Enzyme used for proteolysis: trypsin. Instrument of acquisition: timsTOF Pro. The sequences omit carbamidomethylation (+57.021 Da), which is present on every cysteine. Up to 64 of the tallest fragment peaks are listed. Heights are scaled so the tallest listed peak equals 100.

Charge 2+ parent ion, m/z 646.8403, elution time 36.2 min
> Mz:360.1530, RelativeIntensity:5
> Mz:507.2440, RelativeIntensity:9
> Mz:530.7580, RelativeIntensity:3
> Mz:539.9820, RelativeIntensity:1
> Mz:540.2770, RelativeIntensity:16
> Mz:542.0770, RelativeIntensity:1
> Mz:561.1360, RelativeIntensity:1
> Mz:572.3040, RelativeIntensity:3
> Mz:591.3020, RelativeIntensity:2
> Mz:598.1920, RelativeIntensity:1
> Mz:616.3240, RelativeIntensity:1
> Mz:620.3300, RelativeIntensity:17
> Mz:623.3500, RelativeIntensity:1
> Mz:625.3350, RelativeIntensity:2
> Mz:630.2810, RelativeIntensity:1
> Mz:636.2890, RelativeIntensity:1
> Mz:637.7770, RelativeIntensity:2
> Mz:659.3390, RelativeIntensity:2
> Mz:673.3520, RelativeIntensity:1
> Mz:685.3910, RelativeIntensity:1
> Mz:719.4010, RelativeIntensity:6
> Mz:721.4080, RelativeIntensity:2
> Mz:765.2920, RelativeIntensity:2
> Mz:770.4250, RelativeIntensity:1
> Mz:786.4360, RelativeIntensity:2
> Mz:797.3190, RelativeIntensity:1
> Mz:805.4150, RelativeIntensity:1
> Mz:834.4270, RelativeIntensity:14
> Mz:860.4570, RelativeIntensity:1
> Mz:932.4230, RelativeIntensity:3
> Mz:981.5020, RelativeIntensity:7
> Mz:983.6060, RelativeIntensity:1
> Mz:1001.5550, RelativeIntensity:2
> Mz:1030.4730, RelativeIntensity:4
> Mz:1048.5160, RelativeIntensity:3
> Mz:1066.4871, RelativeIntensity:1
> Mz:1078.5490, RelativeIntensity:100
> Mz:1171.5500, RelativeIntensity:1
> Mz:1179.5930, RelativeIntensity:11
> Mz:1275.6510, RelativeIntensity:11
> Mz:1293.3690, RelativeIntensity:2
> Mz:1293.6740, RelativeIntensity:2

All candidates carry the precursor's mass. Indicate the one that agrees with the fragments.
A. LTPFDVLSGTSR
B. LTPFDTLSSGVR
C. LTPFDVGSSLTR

A fits best.

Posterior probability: 99%
Assignments: 507.2440 (y5); 620.3300 (y6); 719.4010 (y7); 834.4270 (y8); 981.5020 (y9); 1078.5490 (y10); 1179.5930 (y11); 673.3520 (b6); 786.4360 (b7); 360.1530 (internal PFD); 572.3040 (internal PFDVL); 659.3390 (internal PFDVLS)